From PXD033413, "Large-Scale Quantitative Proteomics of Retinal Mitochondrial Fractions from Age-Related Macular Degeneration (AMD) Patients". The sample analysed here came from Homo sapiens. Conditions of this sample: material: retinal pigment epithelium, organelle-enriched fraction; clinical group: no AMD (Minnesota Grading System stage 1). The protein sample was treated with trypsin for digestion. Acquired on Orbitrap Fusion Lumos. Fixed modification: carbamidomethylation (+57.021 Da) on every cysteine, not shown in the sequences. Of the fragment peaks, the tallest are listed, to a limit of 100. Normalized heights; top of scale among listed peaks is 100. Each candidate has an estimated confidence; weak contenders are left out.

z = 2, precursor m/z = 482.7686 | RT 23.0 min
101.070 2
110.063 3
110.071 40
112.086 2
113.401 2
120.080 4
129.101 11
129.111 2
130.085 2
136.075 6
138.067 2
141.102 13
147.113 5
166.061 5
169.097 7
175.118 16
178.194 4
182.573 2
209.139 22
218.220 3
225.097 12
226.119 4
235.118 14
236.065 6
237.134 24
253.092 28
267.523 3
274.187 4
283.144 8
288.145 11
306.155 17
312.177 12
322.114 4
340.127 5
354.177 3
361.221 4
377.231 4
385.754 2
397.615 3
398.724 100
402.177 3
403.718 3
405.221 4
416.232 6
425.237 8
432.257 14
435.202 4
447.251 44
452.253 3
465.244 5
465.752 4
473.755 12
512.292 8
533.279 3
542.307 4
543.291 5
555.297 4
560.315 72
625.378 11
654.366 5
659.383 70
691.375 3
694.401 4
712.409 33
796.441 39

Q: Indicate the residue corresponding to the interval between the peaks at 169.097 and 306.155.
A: gap=137.058; residue=histidine (H); residue mass=137.059

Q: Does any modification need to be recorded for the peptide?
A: No, none.

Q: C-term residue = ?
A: Arginine, i.e. R.

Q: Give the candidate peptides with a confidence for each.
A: APHVQASVR
Estimated confidence: very high
Alternatives: none found

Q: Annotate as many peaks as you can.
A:
mz,ion
398.724,y7^2
560.315,y5
659.383,y6
447.251,y8^2
110.071,immonium H
796.441,y7
237.134,int HV
209.139,int HV-CO
306.155,b3
175.118,y1
235.118,int PH
432.257,y4
141.102,a2
288.145,b3-H2O
169.097,b2
543.291,y5-NH3
274.187,y2
377.231,a4
405.221,b4
542.307,y5-H2O
361.221,y3
533.279,b5
101.070,immonium Q
112.086,immonium R-NH3

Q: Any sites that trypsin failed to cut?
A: Zero.